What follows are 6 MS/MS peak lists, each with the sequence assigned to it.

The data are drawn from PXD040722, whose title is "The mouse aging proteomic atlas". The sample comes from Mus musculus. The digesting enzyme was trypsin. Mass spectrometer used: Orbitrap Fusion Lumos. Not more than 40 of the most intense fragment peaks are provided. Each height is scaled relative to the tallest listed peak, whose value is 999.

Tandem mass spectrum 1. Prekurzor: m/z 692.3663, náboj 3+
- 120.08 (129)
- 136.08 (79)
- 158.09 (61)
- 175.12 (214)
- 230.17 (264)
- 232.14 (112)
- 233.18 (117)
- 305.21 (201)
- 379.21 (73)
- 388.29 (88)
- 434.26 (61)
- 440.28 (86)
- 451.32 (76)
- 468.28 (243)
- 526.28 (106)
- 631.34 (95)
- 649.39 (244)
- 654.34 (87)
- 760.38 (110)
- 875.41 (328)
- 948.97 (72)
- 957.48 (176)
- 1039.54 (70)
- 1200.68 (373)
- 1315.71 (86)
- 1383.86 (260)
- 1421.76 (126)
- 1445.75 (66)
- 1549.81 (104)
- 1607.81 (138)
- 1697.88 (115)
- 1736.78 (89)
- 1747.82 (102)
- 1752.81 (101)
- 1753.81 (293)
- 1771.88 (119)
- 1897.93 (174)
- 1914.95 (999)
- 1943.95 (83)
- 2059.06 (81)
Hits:
* [TMTpro]-YYEDNK[TMTpro]QFFGR 99%
Calculated mass: 2074.0769 Da
Ion assignments:
1200.68 → y7
875.41 → b4
468.28 → b1
175.12 → y1
305.21 → tag ion
1607.81 → y10
120.08 → imm F
1421.76 → b6
232.14 → y2
760.38 → b3
526.28 → y4
1549.81 → b7
631.34 → b2
654.34 → y5
1315.71 → y8
440.28 → a1
136.08 → imm Y
379.21 → y3
158.09 → y1-NH3

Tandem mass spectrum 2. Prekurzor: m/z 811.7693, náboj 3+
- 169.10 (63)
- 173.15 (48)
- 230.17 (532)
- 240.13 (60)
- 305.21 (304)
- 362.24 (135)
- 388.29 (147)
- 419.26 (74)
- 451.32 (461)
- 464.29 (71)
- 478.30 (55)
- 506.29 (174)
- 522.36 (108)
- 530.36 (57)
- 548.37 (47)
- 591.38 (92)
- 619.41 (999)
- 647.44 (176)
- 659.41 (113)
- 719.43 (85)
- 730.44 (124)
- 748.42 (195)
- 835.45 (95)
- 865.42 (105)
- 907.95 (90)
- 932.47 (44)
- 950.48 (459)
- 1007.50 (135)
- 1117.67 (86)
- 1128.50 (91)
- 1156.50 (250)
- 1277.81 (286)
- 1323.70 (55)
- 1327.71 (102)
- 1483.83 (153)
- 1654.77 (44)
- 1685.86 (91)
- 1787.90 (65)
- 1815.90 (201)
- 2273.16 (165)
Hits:
* [+304.2071]-GGSLESDGC[+45.9877]PK[+304.2071]EPAK[+304.2071] 90%
Ion assignments:
619.41 → y3
451.32 → y1
950.48 → b7
305.21 → tag ion
1277.81 → y6
1156.50 → b9
748.42 → b5
506.29 → b3
1483.83 → y8
1007.50 → b8
362.24 → b1
730.44 → y4-H2O
659.41 → int PK[+304.2071]E
522.36 → y2
835.45 → b6
1128.50 → a9
1685.86 → b11
907.95 → b12 2+
419.26 → b2
169.10 → int PA
530.36 → int PK[+304.2071]
478.30 → a3
932.47 → b7-H2O

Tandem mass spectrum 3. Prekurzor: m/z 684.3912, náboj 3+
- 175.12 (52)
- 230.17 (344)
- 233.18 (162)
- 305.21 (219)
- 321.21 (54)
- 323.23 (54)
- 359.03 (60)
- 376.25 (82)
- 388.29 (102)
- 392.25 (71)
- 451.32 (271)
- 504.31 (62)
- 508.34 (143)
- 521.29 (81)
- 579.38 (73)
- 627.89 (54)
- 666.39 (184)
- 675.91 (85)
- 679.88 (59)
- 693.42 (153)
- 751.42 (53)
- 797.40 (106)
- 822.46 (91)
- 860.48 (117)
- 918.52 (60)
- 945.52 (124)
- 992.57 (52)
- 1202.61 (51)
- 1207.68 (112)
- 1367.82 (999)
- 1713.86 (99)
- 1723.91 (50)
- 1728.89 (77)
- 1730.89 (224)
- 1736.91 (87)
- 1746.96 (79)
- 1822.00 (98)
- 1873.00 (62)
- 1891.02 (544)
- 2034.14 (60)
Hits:
* [TMTpro]-SEFEK[TMTpro]ENQK[TMTpro] 99%
Calculated mass: 2050.1517 Da
Ion assignments:
451.32 → y1
305.21 → tag ion
693.42 → y3
797.40 → b4
822.46 → y4
521.29 → b2
579.38 → y2
392.25 → b1
679.88 → b6 2+
627.89 → y5 2+

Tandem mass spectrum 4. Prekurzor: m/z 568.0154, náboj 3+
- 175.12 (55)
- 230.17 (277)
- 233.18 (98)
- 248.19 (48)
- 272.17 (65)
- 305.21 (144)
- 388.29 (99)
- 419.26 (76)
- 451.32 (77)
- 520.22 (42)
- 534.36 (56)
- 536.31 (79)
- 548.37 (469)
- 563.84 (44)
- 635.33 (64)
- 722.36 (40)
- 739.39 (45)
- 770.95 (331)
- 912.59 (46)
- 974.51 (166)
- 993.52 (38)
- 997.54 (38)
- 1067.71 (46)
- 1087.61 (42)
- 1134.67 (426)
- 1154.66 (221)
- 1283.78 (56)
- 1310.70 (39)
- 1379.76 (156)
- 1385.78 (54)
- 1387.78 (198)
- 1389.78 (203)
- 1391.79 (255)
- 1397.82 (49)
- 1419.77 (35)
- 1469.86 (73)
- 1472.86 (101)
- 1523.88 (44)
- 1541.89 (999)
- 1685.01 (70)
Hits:
* [TMTpro]-NSESK[TMTpro]PK[TMTpro] 99%
Calculated mass: 1701.0243 Da
Ion assignments:
548.37 → y2
1154.66 → b5
305.21 → tag ion
451.32 → y1
419.26 → b1
635.33 → b3
534.36 → y4 2+
1283.78 → y6
1067.71 → y4
722.36 → b4

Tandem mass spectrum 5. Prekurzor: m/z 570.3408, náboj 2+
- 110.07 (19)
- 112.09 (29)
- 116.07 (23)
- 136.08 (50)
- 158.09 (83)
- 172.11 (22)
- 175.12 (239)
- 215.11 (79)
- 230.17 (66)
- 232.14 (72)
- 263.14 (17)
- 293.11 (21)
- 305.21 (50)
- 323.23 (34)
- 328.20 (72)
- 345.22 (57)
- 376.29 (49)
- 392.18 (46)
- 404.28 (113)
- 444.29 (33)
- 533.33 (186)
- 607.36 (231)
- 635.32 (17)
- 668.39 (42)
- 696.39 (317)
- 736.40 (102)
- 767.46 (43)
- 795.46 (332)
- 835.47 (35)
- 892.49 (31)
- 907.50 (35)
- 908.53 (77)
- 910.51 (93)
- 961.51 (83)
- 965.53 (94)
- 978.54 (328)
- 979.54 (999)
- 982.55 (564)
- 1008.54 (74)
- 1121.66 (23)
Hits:
* [TMTpro]-VEYVIGR 99%
Calculated mass: 1138.6671 Da
Ion assignments:
795.46 → b4
696.39 → b3
175.12 → y1
607.36 → y5
533.33 → b2
404.28 → b1
736.40 → y6
158.09 → y1-NH3
215.11 → y2-NH3
328.20 → y3-NH3
232.14 → y2
345.22 → y3
136.08 → imm Y
305.21 → tag ion
376.29 → a1
392.18 → int EYV
767.46 → a4
668.39 → a3
444.29 → y4
112.09 → imm R-NH3
293.11 → int EY
263.14 → int YV

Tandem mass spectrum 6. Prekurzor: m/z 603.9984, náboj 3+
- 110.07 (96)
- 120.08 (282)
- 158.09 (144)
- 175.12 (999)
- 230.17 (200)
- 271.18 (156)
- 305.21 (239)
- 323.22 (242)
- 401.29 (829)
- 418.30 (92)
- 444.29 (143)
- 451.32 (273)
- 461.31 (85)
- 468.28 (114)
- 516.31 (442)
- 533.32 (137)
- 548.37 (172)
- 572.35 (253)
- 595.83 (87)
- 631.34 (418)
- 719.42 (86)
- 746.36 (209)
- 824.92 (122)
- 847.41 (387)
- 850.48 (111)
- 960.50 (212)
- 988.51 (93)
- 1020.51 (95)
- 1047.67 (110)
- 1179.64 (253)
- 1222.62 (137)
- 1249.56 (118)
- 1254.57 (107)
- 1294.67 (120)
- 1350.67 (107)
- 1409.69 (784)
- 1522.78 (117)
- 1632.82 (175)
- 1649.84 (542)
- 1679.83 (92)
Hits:
* [TMTpro]-RQFNLTDDDLLR 99%
Calculated mass: 1808.9706 Da
Ion assignments:
175.12 → y1
401.29 → y3
1409.69 → b9
516.31 → y4
631.34 → y5
847.41 → y7
120.08 → imm F
572.35 → b2-NH3
1179.64 → b7
305.21 → tag ion
960.50 → y8
746.36 → y6
271.18 → y2-NH3
158.09 → y1-NH3
1294.67 → b8
1522.78 → b10
850.48 → b4
719.42 → b3-NH3
461.31 → b1